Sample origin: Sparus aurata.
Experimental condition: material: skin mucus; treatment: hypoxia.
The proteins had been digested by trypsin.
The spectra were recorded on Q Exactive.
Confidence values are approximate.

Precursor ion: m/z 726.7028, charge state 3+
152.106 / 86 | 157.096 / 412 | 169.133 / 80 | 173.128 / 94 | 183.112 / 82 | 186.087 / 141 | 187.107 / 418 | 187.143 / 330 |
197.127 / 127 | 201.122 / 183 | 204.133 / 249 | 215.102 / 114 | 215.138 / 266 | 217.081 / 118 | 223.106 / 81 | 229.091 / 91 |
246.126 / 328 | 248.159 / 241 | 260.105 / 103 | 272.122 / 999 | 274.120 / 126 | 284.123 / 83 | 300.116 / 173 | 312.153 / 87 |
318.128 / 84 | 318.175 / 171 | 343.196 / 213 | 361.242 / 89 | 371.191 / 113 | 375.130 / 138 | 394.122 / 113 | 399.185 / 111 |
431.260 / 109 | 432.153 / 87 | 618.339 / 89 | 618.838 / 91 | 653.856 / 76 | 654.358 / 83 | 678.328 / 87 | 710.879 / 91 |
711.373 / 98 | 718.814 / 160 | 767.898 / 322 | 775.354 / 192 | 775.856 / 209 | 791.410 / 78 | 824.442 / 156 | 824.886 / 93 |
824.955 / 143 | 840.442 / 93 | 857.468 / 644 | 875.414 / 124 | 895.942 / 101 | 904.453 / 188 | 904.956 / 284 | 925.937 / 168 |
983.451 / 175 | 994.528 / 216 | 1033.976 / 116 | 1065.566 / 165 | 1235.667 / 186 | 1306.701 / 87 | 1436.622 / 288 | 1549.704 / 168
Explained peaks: 157.096 is b2+ | 173.128 is internal SL-CO | 183.112 is internal SL-H2O | 186.087 is internal NA | 187.107 is y2-NH3+ | 201.122 is internal SL | 204.133 is y2+ | 215.102 is internal VD | 217.081 is internal ES | 229.091 is internal NN | 246.126 is internal C(cam)I-CO | 260.105 is internal VC(cam) | 272.122 is b3+ | 274.120 is internal C(cam)I | 318.175 is y3+ | 343.196 is a4+ | 371.191 is b4+ | 375.130 is internal DVC(cam) | 431.260 is y4+ | 618.339 is y12++ | 618.838 is y12++ M+1 | 653.856 is y13++ | 654.358 is y13++ M+1 | 710.879 is y14++ | 767.898 is y15++ | 824.442 is y16++ | 840.442 is y8-NH3+ | 857.468 is y8+ | 895.942 is y17-NH3++ | 904.453 is y17++ | 904.956 is y17++ M+1 | 994.528 is y9+ | 1065.566 is y10+ | 1235.667 is y12+ | 1306.701 is y13+
Ranking: {"GVDVC(cam)INNAGLAHPESLLNGK": "99%"}
Modifications: carbamidomethylation on C5
Backbone bonds with an ion: 14 of 20
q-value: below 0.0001
Taxon: Sparus aurata
Order not fixed by the main ion series: G1-V2, G10-L11, P14-L17, G20-K21